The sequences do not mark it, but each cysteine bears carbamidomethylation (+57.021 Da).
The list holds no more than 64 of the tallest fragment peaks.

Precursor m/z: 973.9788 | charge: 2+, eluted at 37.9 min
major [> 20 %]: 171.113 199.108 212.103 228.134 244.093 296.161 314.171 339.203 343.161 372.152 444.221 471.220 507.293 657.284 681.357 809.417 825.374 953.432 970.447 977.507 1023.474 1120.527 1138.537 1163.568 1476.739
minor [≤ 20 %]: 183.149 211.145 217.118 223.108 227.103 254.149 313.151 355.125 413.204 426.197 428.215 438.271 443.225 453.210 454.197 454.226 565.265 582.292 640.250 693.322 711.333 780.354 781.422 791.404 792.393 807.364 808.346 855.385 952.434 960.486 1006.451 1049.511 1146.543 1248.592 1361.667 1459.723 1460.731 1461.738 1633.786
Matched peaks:
y2 +TP 217.118
y3 +P 314.171
y4 +N 428.215
y10 970.447
y12 +PA 1138.537
y15 +PIQ 1476.739
b2 +VQ 228.134
b3 +D 343.161
b5 +GA 471.220
b7 +PI 681.357
b8 +Q 809.417
b10 +PA 977.507
b14 1361.667
b17 +SAN 1633.786
y2-H2O 199.108
y3-H2O 296.161
y9-H2O 855.385
y10-H2O 952.434
y11-H2O 1023.474
y12-H2O 1120.527
y13-H2O 1248.592
b5-H2O 453.210
b5-NH3 454.197
b8-H2O 791.404
b8-NH3 792.393
b10-NH3 960.486
a5 443.225
a8 781.422
internal PI-CO 183.149
internal PI 211.145
internal NP 212.103
internal QD 244.093
internal NPT 313.151
internal PIQ 339.203
internal QDGA 372.152
internal PIQPA 507.293
Candidate: VQDGAPIQPAPTEGSANPTP (near certain)
Elemental formula: C83H131N23O31; Error: +2.5 ppm; Share of listed intensity explained: 67%; Backbone bonds with an ion: 10 of 19; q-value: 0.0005; Neutral mass: 1945.943 Da

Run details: The sample was obtained from Synechocystis sp. PCC 6803 substr. GT-I. Experimental condition: strain: PCC 6803 substrain GT-I; material: cells; medium: BG-11; setting: turbidostat photobioreactor, artificial day-night light regime, 7% CO2. Proteolysis was carried out with trypsin. For these measurements the instrument was Q Exactive HF and fragmentation was done by HCD.